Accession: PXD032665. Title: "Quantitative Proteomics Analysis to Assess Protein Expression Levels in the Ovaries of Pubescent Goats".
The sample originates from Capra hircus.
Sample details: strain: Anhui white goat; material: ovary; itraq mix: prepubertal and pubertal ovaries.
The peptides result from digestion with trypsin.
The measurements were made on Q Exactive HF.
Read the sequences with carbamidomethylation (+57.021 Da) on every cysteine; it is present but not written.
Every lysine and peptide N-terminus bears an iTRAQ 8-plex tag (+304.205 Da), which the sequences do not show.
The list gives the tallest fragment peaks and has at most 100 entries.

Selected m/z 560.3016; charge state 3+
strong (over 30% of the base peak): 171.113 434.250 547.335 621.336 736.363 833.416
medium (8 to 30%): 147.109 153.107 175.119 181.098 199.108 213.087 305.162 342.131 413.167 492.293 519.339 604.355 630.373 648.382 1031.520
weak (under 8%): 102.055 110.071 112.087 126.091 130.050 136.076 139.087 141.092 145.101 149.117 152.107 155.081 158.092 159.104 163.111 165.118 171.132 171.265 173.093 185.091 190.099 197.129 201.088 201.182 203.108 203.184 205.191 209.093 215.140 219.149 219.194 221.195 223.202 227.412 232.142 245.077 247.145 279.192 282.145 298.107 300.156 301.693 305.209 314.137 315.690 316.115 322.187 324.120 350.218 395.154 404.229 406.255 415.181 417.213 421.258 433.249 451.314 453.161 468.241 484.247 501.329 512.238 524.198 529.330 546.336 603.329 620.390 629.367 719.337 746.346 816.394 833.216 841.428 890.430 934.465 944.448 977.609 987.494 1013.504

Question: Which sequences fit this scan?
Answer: {"ELTPTPDEAVFR": "99%"}

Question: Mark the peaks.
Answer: 102.055 -> imm. E | 112.087 -> imm. R-NH3 | 158.092 -> y1-NH3+ | 171.113 -> int. AV | 173.093 -> int. EA-CO | 175.119 -> y1+ | 181.098 -> int. TP-H2O | 185.091 -> int. PD-CO | 197.129 -> int. LT-H2O | 199.108 -> int. TP | 201.088 -> int. EA | 213.087 -> int. PD | 215.140 -> int. LT | 219.149 -> int. VF-CO | 245.077 -> int. DE | 247.145 -> int. VF | 282.145 -> int. TPT-H2O | 300.156 -> int. TPT | 305.162 -> y2-NH3+ | 314.137 -> int. TPD | 316.115 -> int. DEA | 322.187 -> y2+ | 324.120 -> int. PDE-H2O | 342.131 -> int. PDE | 404.229 -> y3-NH3+ | 406.255 -> a1+ | 413.167 -> int. PDEA | 415.181 -> int. DEAV | 417.213 -> y7++ | 421.258 -> y3+ | 434.250 -> b1+ | 492.293 -> y4+ | 512.238 -> int. PDEAV | 519.339 -> a2+ | 529.330 -> b2-H2O+ | 547.335 -> b2+ | 603.329 -> y5-H2O+ | 620.390 -> a3+ | 621.336 -> y5+ | 630.373 -> b3-H2O+ | 648.382 -> b3+ | 719.337 -> y6-NH3+ | 736.363 -> y6+ | 816.394 -> y7-NH3+ | 833.416 -> y7+ | 934.465 -> y8+ | 1013.504 -> y9-H2O+ | 1031.520 -> y9+

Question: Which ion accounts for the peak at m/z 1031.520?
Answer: That's y9+ at m/z 1031.520, in other words the last 9 residues (PTPDEAVFR), charge 1+.

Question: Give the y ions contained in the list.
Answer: y1, y2, y3, y4, y5, y6, y7, y8 and y9.

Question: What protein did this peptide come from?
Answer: F5/8 type C domain-containing protein (A0A8C2P2K1), residues 442 to 453; the same sequence is also encoded elsewhere (other genes: 2).